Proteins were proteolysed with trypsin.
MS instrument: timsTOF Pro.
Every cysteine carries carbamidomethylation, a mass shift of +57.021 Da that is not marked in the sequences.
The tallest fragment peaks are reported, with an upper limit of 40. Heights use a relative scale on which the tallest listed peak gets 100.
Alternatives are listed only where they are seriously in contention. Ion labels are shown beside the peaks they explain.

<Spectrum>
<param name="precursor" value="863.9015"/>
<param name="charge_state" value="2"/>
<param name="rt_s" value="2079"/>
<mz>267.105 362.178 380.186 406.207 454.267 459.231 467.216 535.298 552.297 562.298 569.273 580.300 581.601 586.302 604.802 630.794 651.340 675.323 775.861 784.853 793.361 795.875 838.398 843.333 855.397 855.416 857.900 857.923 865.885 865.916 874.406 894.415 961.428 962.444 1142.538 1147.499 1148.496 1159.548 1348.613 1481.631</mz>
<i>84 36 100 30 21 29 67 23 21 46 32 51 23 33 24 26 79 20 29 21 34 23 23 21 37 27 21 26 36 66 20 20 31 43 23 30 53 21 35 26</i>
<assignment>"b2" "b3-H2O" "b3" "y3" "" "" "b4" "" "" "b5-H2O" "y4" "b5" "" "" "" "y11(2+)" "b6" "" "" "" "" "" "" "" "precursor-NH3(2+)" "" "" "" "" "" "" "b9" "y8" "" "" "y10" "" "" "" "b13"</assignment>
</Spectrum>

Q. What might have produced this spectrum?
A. HEISLADAGTYYCVK
Estimated confidence: very high
Runners-up: none found